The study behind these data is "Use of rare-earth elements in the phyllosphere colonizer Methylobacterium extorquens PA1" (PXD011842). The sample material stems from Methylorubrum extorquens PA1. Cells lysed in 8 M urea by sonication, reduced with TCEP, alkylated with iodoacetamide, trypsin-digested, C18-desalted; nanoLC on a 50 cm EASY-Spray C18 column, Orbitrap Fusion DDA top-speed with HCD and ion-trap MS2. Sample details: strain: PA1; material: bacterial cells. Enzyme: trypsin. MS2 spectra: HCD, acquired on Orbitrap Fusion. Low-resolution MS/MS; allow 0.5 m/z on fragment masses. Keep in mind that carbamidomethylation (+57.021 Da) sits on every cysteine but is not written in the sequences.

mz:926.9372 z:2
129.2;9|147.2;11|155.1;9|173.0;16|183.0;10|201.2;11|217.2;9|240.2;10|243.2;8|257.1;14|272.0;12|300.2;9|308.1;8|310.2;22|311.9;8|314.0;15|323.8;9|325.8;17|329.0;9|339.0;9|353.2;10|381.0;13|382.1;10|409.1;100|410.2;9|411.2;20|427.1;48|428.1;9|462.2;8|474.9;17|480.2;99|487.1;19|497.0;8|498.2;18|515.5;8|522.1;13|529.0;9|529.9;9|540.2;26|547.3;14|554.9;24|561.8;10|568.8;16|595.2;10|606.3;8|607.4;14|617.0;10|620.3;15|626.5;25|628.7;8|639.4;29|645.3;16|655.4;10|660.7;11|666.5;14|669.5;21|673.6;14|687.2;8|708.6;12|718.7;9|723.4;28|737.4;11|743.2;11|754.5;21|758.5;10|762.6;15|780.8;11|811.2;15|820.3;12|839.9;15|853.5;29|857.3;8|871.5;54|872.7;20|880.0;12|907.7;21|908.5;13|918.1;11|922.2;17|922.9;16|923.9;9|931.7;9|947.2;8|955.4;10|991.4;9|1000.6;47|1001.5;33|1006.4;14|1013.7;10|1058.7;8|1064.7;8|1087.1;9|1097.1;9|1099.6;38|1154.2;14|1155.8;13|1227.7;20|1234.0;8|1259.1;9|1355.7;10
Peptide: [Gln->pyro-Glu]-QDVTAQQVETMVETYK
Posterior probability: 99%
Modified residues: cyclisation to pyroglutamate on the N-terminus | Theoretical neutral mass: 1851.8560 Da | Mass error: +2.1 ppm | Share of listed intensity explained: 44% | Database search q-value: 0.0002 | From protein: Small ribosomal subunit protein bS6 (rpsF, A9W8G4) | Position in protein: 12-27 | Order not fixed by the main ion series: Q1-T4, T10-M11
Peak assignments: 409.1 b4-H2O | 480.2 b5-H2O | 871.5 y7 | 427.1 b4 | 1000.6 y8 | 1099.6 y9 | 1001.5 y8 iso1 | 853.5 b8 | 639.4 y5 | 540.2 y4 | 626.5 b6 | 310.2 y2 | 754.5 b7 | 411.2 y3 | 1227.7 y10 | 872.7 y7 iso1 | 498.2 b5 | 737.4 b7-NH3 | 918.1 p-H2O²⁺ | 147.2 y1 | 1355.7 y11 | 129.2 y1-H2O | 428.1 b4 iso1 | 308.1 b3-H2O